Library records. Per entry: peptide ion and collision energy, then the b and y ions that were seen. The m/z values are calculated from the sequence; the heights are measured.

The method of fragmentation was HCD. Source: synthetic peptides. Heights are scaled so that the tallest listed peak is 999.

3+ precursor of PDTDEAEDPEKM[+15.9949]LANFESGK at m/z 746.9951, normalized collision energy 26
(213.09,375) [b2] (291.17,125) [y3] (314.13,125) [b3] (429.16,187) [b4] (558.20,125) [b5] (570.79,125) [y10^2+] (629.24,125) [b6] (681.32,125) [y6]
(683.84,999) [y12^2+] (752.36,125) [y7] (758.28,125) [b7] (805.87,62) [y14^2+] (841.39,250) [y15^2+] (865.44,125) [y8] (873.31,500) [b8] (905.91,187) [y16^2+]
(910.39,250) [b16^2+] (963.43,187) [y17^2+] (1012.48,125) [y9] (1013.95,500) [y18^2+] (1071.46,375) [y19^2+]

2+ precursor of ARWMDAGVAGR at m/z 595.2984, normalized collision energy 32
(175.12,220) [y1] (228.15,150) [b2] (232.14,40) [y2] (303.18,60) [y3] (394.68,10) [b7^2+] (402.25,20) [y4] (414.22,20) [b3] (444.21,10) [b8^2+]
(459.27,110) [y5] (481.73,20) [y9^2+] (530.30,999) [y6] (545.27,30) [b4] (559.78,50) [y10^2+] (645.33,270) [y7] (660.29,739) [b5] (731.33,40) [b6]
(776.37,220) [y8] (788.35,160) [b7] (887.42,160) [b8] (958.46,100) [b9] (962.45,410) [y9] (1015.48,90) [b10]

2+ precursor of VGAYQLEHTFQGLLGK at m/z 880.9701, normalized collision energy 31
(147.11,210) [y1] (157.10,180) [b2] (204.13,999) [y2] (228.13,370) [b3] (317.22,699) [y3] (391.20,130) [b4] (430.30,110) [y4] (487.32,300) [y5]
(519.26,140) [b5] (573.78,10) [b10^2+] (615.38,120) [y6] (621.85,40) [y11^2+] (632.34,70) [b6] (637.81,40) [b11^2+] (666.32,190) [b12^2+] (685.88,60) [y12^2+]
(761.38,70) [b7] (762.45,200) [y7] (767.41,160) [y13^2+] (779.41,10) [b14^2+] (802.93,100) [y14^2+] (831.44,160) [y15^2+] (863.50,320) [y8] (898.44,210) [b8]
(999.49,160) [b9] (1000.56,529) [y9] (1129.60,390) [y10] (1146.56,100) [b10] (1242.68,320) [y11] (1274.62,110) [b11] (1331.64,170) [b12] (1370.74,80) [y12]
(1444.72,180) [b13] (1533.81,10) [y13] (1557.81,70) [b14] (1614.83,20) [b15]